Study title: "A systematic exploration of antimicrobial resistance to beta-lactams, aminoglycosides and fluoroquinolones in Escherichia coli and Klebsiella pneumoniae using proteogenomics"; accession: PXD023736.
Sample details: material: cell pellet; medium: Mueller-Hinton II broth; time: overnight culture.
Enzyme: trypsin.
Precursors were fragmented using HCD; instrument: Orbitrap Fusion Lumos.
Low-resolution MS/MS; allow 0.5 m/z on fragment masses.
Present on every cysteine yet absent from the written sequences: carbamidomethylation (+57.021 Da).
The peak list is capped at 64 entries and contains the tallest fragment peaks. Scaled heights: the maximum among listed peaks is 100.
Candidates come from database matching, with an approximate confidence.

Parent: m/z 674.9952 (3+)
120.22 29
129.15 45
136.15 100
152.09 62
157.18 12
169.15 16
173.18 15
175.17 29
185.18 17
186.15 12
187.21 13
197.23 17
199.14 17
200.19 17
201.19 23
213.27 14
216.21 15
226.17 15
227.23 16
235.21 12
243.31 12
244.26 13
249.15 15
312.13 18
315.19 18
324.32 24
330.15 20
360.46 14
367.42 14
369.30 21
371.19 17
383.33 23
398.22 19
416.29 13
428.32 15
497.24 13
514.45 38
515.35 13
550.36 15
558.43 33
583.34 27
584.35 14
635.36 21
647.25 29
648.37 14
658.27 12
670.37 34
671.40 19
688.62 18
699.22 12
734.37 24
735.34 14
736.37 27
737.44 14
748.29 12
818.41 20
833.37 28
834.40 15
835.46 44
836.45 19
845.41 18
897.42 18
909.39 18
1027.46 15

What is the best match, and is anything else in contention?
KTHNQGVFDVYSPDM(ox)LR, 99%

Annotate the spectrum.
136.15 -> imm(Y), 514.45 -> b9^2, 670.37 -> y11-H2O^2, 647.25 -> y5, 120.22 -> imm(F), 175.17 -> y1, 734.37 -> y6, 324.32 -> y5^2, 383.33 -> b7^2, 897.42 -> y7 or y15^2, 1027.46 -> b9, 550.36 -> y4, 735.34 -> y6 M+1, 157.18 -> y1-H2O

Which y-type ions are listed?
y1, y4, y5 and y6.

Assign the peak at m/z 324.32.
The peak at m/z 324.32 is assigned to y5^2, which represents the last 5 residues (PDMLR), charge 2+.